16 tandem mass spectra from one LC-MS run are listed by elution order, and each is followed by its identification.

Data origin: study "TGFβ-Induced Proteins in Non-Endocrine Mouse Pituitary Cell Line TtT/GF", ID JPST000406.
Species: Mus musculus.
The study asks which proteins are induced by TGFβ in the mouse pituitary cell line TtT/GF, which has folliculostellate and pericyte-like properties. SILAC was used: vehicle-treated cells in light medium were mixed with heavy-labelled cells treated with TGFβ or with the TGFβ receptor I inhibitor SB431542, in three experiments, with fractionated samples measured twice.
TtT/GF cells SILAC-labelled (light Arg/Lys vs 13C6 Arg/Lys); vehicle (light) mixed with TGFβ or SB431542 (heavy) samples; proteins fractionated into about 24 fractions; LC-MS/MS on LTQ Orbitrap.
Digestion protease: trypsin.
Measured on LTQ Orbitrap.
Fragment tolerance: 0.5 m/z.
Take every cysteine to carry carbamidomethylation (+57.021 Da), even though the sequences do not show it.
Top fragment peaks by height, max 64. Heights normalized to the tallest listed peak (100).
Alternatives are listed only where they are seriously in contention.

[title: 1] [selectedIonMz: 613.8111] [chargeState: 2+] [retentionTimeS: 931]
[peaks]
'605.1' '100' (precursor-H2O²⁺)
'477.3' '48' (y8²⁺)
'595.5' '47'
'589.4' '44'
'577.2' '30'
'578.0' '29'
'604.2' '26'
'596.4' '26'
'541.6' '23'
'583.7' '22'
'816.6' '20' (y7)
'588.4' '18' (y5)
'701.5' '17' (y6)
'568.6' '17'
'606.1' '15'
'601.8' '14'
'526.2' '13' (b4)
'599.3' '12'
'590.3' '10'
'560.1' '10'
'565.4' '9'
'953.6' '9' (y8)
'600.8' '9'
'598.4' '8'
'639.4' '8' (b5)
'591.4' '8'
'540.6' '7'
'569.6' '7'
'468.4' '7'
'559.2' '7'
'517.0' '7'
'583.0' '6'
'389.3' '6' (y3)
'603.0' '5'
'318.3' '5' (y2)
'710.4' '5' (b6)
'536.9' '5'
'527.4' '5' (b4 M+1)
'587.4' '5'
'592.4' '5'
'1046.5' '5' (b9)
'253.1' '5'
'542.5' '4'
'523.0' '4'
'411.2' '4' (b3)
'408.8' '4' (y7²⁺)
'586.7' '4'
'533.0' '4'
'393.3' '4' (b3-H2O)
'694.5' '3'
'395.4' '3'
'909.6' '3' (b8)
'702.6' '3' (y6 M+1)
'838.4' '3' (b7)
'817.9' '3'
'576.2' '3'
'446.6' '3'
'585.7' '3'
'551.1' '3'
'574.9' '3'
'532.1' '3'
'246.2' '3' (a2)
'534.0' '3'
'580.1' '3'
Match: CLHDIAQAHR(+6) - 99%

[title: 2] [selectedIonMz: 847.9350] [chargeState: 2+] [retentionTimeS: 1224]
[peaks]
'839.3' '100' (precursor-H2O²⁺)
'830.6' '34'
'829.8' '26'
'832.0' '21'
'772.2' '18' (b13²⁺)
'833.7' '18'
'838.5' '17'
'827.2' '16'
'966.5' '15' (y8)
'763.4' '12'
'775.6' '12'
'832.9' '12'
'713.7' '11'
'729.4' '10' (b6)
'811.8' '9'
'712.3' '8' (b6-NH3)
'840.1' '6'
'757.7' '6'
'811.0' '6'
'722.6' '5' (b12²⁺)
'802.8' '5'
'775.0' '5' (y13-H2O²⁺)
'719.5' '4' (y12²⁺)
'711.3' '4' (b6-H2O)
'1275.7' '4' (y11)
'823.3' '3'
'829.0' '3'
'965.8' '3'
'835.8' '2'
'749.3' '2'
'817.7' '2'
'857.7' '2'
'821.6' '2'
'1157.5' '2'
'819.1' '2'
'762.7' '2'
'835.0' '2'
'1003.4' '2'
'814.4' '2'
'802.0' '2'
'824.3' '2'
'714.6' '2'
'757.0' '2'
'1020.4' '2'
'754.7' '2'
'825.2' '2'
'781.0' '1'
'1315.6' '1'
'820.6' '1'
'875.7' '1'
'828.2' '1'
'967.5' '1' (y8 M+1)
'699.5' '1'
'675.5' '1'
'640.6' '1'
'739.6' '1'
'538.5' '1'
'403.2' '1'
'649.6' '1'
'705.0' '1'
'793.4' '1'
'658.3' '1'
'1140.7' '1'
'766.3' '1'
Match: QER(+6)PPDYQHSAQVK(+6) - 99%

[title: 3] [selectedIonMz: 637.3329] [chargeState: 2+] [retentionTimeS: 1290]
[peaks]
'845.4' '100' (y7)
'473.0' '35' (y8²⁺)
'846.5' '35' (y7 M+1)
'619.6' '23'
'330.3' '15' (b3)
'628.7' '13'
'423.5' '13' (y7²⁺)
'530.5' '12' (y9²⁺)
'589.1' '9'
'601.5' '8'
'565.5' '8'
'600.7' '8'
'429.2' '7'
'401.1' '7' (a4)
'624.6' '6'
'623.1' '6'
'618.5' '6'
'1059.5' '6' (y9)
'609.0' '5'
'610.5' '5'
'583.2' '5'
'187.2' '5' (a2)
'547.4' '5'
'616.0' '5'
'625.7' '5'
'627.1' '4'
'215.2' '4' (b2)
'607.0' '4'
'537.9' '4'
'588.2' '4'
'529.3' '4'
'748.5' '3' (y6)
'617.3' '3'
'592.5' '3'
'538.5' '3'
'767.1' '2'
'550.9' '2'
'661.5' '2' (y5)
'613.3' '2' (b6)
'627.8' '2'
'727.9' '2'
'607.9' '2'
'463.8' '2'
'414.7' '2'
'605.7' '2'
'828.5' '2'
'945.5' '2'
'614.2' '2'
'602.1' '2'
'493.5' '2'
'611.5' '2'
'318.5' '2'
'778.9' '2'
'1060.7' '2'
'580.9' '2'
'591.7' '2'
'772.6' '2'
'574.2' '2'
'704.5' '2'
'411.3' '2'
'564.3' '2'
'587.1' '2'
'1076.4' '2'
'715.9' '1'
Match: TLDVPSSQQHR(+6) - 99%

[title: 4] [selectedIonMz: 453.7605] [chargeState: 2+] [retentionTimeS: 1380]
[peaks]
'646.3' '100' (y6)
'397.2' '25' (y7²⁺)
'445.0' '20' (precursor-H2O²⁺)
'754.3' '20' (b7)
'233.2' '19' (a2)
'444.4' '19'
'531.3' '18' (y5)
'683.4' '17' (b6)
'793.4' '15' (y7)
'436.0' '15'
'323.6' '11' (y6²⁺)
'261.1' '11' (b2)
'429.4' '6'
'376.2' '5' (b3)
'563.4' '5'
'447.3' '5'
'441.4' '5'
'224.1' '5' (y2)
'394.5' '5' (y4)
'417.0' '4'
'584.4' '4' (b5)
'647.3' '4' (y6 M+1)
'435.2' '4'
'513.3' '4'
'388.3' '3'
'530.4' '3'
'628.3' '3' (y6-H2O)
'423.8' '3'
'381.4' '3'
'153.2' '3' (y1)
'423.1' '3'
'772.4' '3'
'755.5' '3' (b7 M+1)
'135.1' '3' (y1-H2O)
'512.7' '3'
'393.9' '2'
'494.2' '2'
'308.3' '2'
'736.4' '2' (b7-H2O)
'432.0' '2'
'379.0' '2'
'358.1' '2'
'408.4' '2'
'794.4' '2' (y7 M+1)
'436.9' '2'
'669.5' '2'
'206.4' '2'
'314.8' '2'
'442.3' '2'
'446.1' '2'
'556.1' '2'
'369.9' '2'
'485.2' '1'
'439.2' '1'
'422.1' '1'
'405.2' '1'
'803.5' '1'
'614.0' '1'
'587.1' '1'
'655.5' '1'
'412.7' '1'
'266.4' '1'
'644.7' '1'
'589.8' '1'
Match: LFDHAVAK(+6) - 99%

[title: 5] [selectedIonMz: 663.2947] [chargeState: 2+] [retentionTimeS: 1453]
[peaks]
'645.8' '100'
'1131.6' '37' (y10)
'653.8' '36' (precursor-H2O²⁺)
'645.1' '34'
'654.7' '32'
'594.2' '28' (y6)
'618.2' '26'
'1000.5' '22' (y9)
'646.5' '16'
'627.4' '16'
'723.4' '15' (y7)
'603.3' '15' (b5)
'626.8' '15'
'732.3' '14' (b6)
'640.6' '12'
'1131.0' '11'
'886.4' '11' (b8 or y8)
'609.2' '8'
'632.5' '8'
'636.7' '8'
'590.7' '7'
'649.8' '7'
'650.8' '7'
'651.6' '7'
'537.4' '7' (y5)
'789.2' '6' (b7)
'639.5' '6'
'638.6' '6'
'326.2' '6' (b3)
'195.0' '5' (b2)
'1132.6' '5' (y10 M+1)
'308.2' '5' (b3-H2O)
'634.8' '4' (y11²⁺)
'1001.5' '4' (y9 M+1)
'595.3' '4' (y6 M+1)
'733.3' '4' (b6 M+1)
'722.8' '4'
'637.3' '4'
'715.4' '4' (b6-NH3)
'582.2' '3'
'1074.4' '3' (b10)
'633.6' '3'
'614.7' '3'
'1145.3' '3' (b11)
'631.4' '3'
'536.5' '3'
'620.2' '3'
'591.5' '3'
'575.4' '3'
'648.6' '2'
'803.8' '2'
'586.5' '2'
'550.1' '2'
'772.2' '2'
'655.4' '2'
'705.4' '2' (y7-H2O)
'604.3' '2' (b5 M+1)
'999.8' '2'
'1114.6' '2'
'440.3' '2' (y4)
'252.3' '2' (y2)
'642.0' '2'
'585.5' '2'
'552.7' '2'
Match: GHMNYEGPGMAR(+6) - 99%

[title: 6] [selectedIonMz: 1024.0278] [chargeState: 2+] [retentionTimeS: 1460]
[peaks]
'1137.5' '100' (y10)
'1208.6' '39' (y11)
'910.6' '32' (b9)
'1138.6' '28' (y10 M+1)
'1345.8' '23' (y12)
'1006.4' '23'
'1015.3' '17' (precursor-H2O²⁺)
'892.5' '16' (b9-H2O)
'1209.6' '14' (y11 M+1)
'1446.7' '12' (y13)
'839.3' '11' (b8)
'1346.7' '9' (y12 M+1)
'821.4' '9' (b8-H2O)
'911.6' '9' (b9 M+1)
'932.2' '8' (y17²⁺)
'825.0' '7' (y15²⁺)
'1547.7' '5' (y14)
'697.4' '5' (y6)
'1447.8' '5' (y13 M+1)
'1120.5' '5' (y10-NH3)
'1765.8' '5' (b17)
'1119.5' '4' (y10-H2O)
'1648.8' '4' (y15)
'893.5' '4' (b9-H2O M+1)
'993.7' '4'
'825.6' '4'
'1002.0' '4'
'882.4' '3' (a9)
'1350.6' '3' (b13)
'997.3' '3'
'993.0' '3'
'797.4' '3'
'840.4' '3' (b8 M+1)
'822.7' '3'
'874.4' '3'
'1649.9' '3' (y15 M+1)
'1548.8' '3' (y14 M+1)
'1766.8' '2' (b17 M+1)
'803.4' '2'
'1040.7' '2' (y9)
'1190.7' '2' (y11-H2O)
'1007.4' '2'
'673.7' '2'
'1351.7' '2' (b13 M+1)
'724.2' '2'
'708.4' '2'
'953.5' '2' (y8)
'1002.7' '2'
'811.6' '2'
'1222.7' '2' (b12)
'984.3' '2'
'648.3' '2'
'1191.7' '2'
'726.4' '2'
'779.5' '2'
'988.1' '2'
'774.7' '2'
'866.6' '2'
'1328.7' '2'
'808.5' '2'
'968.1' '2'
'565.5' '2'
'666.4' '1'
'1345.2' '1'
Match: IATITTTHAPSQQGTQETR(+6) - 99%

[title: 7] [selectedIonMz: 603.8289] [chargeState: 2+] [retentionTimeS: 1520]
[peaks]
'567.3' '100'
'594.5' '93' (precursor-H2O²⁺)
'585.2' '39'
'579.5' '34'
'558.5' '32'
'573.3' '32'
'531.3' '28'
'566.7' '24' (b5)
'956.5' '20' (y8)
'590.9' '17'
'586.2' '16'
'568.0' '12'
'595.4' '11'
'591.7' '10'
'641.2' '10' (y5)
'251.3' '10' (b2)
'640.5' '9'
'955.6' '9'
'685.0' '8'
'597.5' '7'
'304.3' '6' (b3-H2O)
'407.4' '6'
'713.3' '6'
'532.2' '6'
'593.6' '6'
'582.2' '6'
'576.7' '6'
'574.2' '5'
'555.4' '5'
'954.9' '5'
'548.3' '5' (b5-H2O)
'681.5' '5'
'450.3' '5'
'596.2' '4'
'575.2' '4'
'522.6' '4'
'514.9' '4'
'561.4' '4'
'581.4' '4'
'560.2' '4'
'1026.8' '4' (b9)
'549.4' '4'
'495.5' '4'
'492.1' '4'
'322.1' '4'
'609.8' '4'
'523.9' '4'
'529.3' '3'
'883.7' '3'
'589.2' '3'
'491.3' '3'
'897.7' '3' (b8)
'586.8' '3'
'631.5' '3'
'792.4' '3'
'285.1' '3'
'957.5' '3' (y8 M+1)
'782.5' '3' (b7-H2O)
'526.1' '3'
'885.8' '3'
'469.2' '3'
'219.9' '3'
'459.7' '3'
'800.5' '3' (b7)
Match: HLALMPHPER(+6) - 98%

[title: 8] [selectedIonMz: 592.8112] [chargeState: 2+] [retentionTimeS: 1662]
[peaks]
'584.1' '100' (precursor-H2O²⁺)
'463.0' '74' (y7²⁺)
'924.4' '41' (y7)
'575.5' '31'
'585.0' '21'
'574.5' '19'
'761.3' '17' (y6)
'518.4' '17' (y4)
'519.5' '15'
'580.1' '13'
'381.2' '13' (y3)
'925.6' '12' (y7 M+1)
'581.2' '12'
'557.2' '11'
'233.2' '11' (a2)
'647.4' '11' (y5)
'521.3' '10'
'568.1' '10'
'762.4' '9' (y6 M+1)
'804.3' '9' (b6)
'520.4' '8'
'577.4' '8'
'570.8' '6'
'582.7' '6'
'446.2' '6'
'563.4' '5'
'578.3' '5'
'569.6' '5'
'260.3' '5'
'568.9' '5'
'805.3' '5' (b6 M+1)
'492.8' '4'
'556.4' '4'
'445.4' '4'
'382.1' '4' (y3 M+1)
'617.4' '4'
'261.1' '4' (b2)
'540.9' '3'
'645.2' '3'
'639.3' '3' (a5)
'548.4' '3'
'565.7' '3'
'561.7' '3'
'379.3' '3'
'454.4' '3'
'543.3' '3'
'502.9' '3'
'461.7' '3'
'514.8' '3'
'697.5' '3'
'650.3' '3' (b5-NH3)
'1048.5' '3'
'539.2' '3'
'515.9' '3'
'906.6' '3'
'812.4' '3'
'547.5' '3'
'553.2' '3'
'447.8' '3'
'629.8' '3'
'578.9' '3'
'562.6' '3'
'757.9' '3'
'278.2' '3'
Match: FLYNEHTVR(+6) - 99%

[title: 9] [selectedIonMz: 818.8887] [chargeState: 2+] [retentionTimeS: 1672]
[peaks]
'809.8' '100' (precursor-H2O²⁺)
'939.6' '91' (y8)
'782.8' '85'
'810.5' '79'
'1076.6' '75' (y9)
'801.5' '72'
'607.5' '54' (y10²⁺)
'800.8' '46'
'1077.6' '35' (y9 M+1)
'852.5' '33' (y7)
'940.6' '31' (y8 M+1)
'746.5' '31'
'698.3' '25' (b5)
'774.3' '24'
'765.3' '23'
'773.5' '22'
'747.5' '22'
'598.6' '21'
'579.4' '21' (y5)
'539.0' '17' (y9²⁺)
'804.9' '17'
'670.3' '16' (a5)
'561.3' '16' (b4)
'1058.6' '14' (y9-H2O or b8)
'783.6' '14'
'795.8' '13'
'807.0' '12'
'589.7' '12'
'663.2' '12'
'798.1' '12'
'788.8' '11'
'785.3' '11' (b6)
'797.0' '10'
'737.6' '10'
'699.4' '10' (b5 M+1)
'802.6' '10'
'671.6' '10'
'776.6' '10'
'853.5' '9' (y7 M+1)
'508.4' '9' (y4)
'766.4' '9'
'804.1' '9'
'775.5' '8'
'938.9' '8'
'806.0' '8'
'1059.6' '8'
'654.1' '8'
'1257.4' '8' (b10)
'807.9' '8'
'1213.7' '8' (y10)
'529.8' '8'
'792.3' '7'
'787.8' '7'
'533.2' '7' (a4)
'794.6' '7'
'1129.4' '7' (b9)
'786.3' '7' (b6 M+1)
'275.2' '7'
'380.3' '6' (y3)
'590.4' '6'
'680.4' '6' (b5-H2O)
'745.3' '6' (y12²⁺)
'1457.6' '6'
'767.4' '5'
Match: FFEHHSSWAQAQR(+6) - 99%

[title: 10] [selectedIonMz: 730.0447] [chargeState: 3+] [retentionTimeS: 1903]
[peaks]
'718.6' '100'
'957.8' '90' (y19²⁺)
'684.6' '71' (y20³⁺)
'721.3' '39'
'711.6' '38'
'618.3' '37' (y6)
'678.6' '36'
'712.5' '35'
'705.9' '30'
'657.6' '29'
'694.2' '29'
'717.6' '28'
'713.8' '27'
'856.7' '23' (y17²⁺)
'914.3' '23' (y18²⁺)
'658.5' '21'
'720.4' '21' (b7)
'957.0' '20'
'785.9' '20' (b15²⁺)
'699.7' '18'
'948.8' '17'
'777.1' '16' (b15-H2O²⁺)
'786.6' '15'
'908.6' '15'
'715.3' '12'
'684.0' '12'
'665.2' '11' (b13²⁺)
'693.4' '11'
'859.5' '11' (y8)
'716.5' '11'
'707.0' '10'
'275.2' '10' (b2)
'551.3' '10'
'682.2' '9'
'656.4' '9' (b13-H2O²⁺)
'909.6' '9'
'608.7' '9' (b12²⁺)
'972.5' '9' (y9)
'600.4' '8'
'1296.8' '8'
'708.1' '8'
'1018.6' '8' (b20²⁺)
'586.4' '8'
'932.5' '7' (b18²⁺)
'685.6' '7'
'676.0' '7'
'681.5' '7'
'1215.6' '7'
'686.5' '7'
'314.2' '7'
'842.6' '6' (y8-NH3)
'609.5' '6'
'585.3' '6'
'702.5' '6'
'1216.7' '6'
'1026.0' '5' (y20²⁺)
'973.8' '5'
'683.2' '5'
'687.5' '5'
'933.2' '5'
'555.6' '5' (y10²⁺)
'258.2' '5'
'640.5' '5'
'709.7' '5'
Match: HHSDGSVSQSGHLQLPPVTAK(+6) - 99%

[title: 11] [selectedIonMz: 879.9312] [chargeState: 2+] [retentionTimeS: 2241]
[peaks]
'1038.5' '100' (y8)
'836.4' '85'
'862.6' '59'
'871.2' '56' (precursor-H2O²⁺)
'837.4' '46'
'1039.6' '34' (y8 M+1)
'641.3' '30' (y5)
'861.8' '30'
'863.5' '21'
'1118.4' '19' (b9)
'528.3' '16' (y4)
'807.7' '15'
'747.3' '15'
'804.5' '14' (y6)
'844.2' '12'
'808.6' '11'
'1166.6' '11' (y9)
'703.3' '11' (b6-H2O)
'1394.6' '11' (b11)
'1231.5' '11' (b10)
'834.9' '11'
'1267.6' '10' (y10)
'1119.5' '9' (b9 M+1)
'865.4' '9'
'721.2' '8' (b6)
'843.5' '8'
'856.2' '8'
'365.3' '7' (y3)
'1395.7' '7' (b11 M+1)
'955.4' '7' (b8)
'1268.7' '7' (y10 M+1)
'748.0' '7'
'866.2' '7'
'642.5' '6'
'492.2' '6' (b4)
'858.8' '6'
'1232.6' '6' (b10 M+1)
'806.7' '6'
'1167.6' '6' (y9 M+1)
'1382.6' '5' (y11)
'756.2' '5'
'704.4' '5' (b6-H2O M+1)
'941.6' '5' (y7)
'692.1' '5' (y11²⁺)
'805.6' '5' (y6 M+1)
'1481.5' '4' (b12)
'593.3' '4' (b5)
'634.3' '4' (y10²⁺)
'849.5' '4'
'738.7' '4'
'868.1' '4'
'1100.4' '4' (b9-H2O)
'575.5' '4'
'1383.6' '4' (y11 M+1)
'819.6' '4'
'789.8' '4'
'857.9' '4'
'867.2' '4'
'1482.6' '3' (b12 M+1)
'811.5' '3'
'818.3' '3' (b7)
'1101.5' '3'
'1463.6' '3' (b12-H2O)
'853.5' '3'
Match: FTQDTQPHYIYSPR(+6) - 99%

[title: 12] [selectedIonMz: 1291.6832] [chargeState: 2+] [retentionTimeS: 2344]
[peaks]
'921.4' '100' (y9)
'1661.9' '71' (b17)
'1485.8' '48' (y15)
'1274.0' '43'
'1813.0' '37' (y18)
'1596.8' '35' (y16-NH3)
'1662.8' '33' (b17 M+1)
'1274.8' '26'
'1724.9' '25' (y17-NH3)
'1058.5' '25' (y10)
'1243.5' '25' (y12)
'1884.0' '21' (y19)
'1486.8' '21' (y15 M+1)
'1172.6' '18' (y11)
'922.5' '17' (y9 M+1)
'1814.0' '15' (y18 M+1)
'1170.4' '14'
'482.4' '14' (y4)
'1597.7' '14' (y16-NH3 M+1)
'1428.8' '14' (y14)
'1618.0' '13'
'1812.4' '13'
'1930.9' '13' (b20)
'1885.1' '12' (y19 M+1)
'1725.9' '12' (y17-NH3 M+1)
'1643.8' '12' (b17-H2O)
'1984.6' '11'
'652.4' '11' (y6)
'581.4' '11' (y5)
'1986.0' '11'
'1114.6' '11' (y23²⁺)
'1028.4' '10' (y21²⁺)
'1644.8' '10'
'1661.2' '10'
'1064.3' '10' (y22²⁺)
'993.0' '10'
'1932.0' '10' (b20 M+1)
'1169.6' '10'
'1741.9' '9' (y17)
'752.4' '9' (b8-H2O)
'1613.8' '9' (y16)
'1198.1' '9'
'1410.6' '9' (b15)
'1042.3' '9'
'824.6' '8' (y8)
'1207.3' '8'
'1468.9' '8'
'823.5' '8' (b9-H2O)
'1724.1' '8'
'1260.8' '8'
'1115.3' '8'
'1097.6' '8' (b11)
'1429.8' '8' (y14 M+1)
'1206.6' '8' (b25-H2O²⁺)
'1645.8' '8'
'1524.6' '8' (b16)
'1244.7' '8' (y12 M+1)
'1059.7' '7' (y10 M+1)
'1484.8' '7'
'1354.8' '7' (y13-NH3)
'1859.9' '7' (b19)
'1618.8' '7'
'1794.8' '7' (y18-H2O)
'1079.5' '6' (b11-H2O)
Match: LLQTAATAAQQGGQANHPTAAVVTEK(+6) - 99%

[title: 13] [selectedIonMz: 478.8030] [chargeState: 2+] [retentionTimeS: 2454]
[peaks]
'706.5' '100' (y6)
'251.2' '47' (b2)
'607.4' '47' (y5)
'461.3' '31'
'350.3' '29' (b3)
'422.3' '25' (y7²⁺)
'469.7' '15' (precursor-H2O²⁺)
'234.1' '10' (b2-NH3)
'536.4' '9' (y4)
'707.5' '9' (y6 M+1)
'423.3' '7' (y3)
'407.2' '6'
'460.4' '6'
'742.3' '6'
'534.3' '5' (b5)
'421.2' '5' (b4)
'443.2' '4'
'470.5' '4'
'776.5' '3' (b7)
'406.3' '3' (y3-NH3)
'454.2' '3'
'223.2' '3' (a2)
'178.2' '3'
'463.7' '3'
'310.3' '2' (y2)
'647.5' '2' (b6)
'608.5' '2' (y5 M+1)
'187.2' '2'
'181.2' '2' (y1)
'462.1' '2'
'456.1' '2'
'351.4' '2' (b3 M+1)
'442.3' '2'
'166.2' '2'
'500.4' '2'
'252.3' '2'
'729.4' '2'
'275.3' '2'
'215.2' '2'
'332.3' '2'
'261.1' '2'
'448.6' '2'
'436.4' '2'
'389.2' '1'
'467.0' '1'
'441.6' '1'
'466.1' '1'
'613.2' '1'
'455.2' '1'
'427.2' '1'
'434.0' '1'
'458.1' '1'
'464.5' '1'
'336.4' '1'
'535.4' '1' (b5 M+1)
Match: LHVAILER(+6) - 99%

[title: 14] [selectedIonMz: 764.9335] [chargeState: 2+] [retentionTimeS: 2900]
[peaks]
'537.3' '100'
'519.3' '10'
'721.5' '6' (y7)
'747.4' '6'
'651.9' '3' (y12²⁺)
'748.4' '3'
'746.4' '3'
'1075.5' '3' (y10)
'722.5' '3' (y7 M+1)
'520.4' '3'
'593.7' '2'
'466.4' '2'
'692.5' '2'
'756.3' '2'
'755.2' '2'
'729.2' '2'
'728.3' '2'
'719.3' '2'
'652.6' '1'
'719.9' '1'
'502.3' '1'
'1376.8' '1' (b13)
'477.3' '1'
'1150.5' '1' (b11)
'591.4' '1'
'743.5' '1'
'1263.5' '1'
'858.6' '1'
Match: ILVQGCHAAAELIK(+6) - 90%

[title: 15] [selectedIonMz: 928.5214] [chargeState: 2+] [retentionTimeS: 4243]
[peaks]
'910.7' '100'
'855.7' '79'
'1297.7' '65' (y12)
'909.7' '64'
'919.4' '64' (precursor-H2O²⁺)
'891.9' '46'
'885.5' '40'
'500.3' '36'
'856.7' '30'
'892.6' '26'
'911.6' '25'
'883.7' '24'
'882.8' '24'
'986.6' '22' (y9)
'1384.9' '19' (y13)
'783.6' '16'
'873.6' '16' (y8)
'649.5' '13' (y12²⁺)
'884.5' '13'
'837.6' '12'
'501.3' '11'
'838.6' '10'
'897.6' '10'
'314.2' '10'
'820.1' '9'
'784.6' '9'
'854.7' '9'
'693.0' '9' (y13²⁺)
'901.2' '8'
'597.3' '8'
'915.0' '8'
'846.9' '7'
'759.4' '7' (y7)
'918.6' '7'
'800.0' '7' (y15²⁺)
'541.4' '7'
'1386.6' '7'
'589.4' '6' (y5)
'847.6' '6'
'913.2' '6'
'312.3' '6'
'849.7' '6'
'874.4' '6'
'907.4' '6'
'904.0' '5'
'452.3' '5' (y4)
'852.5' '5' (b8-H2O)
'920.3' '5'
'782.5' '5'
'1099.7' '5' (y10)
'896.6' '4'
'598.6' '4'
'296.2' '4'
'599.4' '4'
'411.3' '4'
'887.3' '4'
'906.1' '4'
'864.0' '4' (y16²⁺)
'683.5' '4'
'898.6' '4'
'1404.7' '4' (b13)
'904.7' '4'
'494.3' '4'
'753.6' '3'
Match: EQTLSPTIINGLHSIAR(+6) - 99%

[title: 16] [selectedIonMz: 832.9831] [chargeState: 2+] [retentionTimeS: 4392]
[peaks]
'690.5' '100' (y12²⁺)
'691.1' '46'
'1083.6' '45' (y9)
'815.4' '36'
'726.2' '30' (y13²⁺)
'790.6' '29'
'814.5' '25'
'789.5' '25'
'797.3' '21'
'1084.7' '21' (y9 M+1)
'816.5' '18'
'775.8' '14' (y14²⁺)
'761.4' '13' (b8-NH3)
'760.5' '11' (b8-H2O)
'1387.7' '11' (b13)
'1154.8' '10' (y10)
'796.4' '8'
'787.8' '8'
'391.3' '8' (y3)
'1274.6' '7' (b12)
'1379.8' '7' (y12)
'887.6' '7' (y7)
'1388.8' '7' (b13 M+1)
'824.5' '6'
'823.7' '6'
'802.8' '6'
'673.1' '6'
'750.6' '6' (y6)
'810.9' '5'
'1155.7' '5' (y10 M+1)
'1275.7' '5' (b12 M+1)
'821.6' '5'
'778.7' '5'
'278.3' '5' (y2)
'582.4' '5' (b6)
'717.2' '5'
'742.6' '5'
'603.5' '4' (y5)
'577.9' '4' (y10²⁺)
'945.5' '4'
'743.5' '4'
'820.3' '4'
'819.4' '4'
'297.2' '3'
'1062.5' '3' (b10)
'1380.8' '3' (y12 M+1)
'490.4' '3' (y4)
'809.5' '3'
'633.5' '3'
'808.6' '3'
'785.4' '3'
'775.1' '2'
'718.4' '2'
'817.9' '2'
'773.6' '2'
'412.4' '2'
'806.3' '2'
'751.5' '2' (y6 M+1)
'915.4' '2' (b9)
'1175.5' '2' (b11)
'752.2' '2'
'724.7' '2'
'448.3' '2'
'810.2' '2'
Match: DVAPQAPVHFLVIPR(+6) - 99%